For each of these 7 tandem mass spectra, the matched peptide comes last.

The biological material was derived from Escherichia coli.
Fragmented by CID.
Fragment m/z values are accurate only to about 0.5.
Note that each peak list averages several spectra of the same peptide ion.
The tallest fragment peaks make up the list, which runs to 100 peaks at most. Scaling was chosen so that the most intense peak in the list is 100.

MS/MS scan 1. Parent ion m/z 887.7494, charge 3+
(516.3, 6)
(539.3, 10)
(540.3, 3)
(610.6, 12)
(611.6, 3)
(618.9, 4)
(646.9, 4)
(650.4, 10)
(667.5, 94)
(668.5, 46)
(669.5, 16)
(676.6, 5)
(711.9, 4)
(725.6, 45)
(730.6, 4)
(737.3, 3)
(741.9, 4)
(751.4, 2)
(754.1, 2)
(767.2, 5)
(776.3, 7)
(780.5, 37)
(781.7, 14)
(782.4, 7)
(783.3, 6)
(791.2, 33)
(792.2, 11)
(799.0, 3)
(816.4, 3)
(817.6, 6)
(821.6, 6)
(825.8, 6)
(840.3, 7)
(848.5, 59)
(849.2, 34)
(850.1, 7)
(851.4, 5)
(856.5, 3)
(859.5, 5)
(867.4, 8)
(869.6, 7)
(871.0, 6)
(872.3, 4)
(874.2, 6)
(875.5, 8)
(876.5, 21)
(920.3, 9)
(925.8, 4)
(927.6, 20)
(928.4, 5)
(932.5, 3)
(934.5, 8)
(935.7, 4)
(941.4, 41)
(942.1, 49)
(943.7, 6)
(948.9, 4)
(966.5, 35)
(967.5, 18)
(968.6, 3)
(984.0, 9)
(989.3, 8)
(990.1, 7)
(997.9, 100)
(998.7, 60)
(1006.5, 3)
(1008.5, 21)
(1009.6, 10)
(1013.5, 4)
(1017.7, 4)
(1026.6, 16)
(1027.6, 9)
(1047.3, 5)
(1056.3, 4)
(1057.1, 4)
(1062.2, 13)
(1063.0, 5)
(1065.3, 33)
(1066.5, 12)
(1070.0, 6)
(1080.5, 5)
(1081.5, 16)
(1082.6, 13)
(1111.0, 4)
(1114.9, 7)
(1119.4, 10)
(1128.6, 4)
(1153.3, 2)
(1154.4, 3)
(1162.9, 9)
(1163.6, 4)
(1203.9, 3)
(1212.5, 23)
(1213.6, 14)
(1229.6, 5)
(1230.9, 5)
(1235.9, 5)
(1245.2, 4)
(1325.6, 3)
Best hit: GFDNVLMVHDHALMDWIGANSYR
Est. probability: 99%
Modifications: none
Monoisotopic mass: 2660.2264 Da
Intensity explained: 57%
Order not shown by the fragments: G1-V5, M7-V8, H11-A12, S21-R23
Annotated peaks: 997.9 b17^2, 667.5 y6, 848.5 b15^2, 668.5 y6 isotope, 725.6 b13^2, 941.4 b16^2, 780.5 y7, 966.5 y8, 1065.3 y18^2, 791.2 b14^2, 1212.5 y10, 876.5 b8, 1008.5 y17^2, 967.5 y8 isotope, 1081.5 y9, 1026.6 b18^2, 1213.6 y10 isotope, 1062.2 b19^2, 1082.6 y9 isotope, 539.3 y4, 1119.4 b20^2, 650.4 y6-NH3, 1162.9 b21^2 or y20-H2O^2, 1128.6 b10, 1013.5 b9, 540.3 y4 isotope, 1325.6 y11

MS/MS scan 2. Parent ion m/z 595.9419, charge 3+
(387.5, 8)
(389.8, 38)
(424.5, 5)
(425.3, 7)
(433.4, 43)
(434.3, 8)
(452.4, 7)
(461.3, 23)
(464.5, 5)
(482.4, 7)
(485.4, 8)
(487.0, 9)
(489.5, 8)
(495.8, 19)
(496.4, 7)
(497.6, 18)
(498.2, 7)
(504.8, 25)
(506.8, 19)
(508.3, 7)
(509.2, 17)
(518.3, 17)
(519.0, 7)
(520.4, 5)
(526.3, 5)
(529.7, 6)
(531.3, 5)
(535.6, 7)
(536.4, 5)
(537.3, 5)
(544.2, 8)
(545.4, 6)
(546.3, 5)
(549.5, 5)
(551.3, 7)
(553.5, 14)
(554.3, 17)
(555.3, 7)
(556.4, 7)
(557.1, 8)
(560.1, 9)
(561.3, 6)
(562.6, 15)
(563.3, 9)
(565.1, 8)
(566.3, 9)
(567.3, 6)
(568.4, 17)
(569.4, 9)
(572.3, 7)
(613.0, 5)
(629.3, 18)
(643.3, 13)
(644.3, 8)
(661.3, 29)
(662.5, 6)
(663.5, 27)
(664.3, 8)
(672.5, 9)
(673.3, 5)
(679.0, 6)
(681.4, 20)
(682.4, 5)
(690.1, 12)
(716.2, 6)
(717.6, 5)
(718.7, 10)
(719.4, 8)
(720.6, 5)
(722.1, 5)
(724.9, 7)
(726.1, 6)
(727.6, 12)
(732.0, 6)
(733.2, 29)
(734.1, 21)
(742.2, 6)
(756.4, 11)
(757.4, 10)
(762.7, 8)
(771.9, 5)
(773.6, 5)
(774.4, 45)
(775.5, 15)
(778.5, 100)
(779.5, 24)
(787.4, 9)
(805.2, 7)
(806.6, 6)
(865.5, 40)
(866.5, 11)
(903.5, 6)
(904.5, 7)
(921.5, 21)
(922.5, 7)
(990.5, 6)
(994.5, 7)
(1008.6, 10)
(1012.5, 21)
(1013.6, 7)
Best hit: ENAQM[+15.9949]ALFSPYDVER
Est. probability: 99%
Modifications: oxidation on M5
Monoisotopic mass: 1784.8039 Da
Intensity explained: 50%
Order not shown by the fragments: E1-N2, A3-Q4, M5-A6, D12-R15
Annotated peaks: 778.5 y6, 774.4 b7, 433.4 y7^2, 865.5 y7, 389.8 y6^2, 661.3 b6, 504.8 b9^2, 779.5 y6 isotope, 461.3 b8^2, 921.5 b8, 1012.5 y8, 681.4 y5, 506.8 y8^2, 495.8 b9-H2O^2, 518.3 y4, 775.5 b7 isotope, 553.5 b10^2, 643.3 b6-H2O, 866.5 y7 isotope, 756.4 b7-H2O, 1008.6 b9, 563.3 y9^2, 672.5 y11^2, 1013.6 y8 isotope, 922.5 b8 isotope, 572.3 b5-H2O, 682.4 y5 isotope, 771.9 y13^2

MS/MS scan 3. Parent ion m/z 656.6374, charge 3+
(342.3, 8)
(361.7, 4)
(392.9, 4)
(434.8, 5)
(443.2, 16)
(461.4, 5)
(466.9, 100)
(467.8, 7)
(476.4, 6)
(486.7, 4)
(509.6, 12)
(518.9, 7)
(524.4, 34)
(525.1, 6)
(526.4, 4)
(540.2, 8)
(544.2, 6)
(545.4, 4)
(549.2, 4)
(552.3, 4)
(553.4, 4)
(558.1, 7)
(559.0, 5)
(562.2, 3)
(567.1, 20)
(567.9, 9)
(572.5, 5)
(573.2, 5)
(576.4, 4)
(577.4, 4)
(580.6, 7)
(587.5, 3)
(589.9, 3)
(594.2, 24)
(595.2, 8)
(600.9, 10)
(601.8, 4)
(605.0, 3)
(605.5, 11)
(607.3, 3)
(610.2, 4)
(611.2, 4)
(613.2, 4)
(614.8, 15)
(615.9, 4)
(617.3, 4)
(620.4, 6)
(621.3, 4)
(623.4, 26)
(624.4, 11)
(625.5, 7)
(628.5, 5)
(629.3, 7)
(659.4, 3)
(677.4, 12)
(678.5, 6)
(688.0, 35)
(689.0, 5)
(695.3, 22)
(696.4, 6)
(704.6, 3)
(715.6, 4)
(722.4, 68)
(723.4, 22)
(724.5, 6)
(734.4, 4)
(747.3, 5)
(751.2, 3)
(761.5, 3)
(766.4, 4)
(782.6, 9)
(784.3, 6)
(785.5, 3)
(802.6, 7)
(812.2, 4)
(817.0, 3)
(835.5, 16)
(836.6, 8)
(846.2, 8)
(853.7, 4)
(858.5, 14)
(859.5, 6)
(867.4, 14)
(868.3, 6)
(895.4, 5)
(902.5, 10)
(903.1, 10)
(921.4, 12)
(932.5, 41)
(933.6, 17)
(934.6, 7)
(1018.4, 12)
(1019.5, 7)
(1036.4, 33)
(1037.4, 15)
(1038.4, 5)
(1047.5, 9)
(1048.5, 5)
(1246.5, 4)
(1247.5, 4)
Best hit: FSPDM[+15.9949]TPEDPIVM[+15.9949]ESIK
Est. probability: 99%
Modifications: oxidation on M5 and oxidation on M13
Monoisotopic mass: 1966.8904 Da
Intensity explained: 60%
Order not shown by the fragments: F1-S2, P3-D4, P7-E8, M13-K17
Annotated peaks: 466.9 y8^2, 722.4 y6, 932.5 y8, 688.0 y12^2, 524.4 y9^2, 1036.4 b9, 623.4 y5, 594.2 b5, 723.4 y6 isotope, 695.3 b6, 567.1 b10^2, 933.6 y8 isotope, 835.5 y7, 1037.4 b9 isotope, 614.8 b11-H2O^2, 858.5 y15-H2O^2, 867.4 y15^2, 921.4 b8, 1018.4 b9-H2O, 624.4 y5 isotope, 1047.5 y9, 595.2 b5 isotope, 836.6 y7 isotope, 1019.5 b9-H2O isotope, 696.4 b6 isotope, 1048.5 y9 isotope, 1246.5 b11, 1247.5 b11 isotope, 761.5 y13^2

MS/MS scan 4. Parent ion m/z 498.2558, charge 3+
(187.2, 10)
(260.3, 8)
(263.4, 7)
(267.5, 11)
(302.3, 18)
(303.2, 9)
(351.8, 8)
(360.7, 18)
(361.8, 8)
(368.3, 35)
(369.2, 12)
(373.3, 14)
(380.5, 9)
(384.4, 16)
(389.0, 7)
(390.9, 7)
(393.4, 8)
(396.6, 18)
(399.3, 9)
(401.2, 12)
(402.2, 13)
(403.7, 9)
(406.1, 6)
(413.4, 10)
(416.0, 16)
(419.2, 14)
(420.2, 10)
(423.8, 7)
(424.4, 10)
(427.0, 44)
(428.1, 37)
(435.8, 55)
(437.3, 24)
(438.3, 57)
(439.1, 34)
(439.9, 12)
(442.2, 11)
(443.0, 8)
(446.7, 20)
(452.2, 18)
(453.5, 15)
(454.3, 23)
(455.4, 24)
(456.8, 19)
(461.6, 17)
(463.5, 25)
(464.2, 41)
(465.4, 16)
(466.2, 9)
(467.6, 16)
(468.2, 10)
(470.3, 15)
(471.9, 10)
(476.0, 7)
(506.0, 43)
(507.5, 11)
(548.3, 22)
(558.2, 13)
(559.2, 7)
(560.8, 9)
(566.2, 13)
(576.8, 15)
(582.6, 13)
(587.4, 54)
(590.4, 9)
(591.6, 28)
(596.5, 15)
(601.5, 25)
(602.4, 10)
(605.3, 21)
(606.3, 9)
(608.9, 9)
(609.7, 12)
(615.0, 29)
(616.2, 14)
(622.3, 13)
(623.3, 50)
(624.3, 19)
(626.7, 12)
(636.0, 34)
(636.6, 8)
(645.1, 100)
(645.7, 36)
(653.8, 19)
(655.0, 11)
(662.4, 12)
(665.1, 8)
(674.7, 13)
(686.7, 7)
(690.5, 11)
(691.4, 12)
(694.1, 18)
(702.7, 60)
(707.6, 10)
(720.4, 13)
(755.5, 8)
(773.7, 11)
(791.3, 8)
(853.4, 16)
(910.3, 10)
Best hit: ADDYTGPATDLLLK
Est. probability: 99%
Modifications: none
Monoisotopic mass: 1491.7457 Da
Intensity explained: 26%
Order not shown by the fragments: A1-D2, Y4-T5, D10-L11, L13-K14
Annotated peaks: 702.7 y6, 435.8 y8^2, 623.3 b6, 464.2 y9^2, 601.5 y5, 548.3 b5-H2O, 605.3 b6-H2O, 624.3 b6 isotope, 360.7 b7^2, 302.3 b3, 596.5 y11^2, 373.3 y3, 720.4 b7, 566.2 b5, 773.7 y7, 602.4 y5 isotope, 187.2 b2, 560.8 b11^2, 606.3 b6-H2O isotope, 260.3 y2, 755.5 y7-H2O, 665.1 b13-H2O^2, 791.3 b8

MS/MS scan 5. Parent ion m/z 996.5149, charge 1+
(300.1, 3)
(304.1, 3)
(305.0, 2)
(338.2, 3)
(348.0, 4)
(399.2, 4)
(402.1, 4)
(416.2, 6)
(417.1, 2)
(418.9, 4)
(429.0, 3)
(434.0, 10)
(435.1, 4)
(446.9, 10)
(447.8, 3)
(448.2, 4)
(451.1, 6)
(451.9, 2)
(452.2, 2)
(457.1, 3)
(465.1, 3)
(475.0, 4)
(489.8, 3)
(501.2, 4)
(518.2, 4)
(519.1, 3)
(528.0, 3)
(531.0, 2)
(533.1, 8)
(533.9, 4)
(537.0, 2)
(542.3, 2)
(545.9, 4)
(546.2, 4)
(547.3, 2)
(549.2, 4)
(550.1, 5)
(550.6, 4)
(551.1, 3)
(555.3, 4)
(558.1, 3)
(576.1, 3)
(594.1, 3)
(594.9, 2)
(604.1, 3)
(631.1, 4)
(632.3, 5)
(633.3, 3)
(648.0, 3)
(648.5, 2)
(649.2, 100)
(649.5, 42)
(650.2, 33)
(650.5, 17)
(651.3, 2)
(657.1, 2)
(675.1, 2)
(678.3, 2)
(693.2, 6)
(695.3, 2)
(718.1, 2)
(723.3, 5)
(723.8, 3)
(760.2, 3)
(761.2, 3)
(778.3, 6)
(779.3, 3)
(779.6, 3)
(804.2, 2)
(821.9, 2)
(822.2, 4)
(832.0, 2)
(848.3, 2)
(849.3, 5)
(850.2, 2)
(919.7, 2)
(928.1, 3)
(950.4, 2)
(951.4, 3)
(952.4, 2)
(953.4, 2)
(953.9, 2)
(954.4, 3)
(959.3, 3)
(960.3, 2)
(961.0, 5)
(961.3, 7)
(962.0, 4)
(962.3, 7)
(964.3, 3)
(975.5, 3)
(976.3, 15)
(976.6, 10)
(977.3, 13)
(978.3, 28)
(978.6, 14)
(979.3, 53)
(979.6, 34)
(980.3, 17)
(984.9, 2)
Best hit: FAEVVFER
Est. probability: 99%
Modifications: none
Monoisotopic mass: 995.5076 Da
Intensity explained: 30%
Order not shown by the fragments: F1-E3, V4-R8
Annotated peaks: 649.2 y5, 979.3 prec-NH3, 978.3 prec-H2O, 434.0 y3-NH3, 533.1 y4-NH3, 435.1 y3-NH3 isotope, 533.9 y4-NH3 isotope

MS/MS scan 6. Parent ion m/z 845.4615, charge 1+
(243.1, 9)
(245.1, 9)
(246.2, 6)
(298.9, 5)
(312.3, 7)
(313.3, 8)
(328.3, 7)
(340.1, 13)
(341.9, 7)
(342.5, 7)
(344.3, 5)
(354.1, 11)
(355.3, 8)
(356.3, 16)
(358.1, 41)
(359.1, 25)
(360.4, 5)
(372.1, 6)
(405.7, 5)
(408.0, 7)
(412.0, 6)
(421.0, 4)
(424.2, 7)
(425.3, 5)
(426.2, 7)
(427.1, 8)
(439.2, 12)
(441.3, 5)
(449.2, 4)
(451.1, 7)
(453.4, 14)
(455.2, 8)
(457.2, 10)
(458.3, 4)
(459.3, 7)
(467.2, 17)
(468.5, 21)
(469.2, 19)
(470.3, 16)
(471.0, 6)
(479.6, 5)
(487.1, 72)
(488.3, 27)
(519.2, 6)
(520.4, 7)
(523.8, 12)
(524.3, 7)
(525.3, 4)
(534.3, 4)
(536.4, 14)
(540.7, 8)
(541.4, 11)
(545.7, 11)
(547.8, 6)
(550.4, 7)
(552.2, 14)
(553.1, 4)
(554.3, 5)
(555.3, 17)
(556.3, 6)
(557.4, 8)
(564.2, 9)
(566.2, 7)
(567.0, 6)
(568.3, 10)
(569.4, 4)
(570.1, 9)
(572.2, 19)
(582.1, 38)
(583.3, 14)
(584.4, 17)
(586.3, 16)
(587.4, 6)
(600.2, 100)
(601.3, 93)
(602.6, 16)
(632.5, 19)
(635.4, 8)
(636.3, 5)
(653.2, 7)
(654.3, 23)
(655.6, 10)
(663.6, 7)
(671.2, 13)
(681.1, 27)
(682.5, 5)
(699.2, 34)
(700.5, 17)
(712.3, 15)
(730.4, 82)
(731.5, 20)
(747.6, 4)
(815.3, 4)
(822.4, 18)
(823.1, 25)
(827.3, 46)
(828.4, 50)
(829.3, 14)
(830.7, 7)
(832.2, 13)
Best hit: DELELVK
Est. probability: 99%
Modifications: none
Monoisotopic mass: 844.4542 Da
Intensity explained: 36%
Order not shown by the fragments: E2-L3
Annotated peaks: 600.2 b5, 730.4 y6, 487.1 b4, 828.4 prec-NH3, 827.3 prec-H2O, 358.1 b3, 582.1 b5-H2O, 699.2 b6, 731.5 y6 isotope, 469.2 b4-H2O, 572.2 a5, 712.3 y6-H2O

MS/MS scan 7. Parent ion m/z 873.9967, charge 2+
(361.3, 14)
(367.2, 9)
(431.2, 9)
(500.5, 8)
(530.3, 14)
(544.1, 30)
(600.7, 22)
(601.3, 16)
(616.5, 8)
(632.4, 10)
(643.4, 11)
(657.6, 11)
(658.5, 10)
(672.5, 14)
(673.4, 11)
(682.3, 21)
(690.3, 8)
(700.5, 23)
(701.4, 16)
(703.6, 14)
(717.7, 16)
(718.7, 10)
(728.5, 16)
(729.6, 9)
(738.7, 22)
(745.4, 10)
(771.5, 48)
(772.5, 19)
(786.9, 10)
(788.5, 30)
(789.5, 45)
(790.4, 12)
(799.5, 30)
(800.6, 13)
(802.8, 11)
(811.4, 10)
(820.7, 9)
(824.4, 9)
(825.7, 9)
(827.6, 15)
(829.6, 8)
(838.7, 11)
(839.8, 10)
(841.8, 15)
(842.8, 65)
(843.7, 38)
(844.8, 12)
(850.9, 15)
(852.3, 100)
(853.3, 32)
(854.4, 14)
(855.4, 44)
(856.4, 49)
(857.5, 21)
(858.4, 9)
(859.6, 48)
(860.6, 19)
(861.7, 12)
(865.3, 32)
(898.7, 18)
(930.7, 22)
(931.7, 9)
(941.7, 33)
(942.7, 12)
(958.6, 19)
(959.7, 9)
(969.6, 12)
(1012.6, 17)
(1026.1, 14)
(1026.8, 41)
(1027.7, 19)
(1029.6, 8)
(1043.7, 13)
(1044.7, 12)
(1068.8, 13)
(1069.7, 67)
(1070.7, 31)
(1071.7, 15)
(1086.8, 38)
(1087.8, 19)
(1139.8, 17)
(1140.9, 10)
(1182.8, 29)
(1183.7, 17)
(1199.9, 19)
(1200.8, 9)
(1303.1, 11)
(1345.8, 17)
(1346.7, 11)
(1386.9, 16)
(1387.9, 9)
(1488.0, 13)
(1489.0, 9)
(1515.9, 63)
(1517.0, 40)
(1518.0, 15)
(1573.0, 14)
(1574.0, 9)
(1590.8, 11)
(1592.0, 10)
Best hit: AVTLYLGAVAATVREGR
Est. probability: 99%
Modifications: none
Monoisotopic mass: 1745.9788 Da
Intensity explained: 33%
Order not shown by the fragments: V2-T3, L4-L6, A11-T12, V13-R14
Annotated peaks: 1515.9 b15, 859.6 y8, 771.5 b8-H2O or y7-NH3, 789.5 b8, 1517.0 b15 isotope, 1086.8 y11, 865.3 prec-H2O^2, 544.1 y11^2, 788.5 y7, 700.5 b7-H2O, 738.7 y14^2, 1087.8 y11 isotope, 860.6 y8 isotope, 958.6 y9, 1012.6 b11-H2O or y10-NH3, 1345.8 y13-NH3, 1386.9 b14, 361.3 y3, 530.3 b5-H2O, 1573.0 b16, 790.4 b8 isotope, 838.7 y16^2, 643.4 b6-H2O, 1346.7 y13-NH3 isotope, 1387.9 b14 isotope, 367.2 b4-H2O, 1574.0 b16 isotope, 1029.6 y10, 616.5 y5